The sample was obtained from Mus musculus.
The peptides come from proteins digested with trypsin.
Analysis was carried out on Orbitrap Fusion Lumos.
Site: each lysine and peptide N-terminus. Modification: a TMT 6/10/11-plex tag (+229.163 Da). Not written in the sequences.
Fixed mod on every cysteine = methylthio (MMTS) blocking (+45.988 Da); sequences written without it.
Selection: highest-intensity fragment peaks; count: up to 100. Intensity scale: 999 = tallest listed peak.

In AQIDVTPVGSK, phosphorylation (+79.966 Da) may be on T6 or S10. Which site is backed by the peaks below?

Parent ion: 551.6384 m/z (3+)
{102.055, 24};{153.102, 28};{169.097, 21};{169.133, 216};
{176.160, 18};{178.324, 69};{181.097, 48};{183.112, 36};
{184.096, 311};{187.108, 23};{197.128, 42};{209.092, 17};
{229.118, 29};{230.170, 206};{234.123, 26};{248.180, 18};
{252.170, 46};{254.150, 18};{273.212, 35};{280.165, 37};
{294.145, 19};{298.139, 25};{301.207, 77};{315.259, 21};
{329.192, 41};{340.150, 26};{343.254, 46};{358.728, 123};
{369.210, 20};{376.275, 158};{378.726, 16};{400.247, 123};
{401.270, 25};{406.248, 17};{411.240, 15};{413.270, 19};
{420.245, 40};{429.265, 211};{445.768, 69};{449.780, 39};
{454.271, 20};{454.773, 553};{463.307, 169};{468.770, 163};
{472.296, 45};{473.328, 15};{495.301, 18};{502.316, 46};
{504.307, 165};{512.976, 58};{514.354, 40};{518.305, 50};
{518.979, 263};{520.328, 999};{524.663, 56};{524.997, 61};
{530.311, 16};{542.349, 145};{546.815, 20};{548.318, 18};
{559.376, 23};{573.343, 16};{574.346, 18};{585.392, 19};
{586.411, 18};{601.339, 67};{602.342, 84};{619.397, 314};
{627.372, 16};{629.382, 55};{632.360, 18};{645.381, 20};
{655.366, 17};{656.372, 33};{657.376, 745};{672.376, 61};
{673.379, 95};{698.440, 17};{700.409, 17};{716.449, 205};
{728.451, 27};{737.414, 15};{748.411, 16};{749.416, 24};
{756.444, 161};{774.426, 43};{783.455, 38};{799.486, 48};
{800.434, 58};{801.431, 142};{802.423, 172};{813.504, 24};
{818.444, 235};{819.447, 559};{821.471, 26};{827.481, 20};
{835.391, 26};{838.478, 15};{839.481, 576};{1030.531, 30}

AQIDVT[+79.9663]PVGSK, modified at T6. It is T6, and not S10, that fits y3 at 520.328, y4 at 619.397 and y5 at 716.449.

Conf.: 0.99
Annotated peaks:
169.133 → internal PV-28
197.128 → internal PV
229.118 → internal ID
230.170 → whole tag
254.150 → internal PVG
273.212 → a1
301.207 → b1
358.728 → y5^2
376.275 → y1
400.247 → y6-98^2
401.270 → a2
429.265 → b2
449.780 → y7-98^2
463.307 → y2
502.316 → y3-18
514.354 → a3
518.979 → prec-98^3
520.328 → y3
542.349 → b3
619.397 → y4
629.382 → a4
657.376 → b4
698.440 → y5-18
716.449 → y5
728.451 → a5
756.444 → b5
799.486 → y6-98
839.481 → b6-98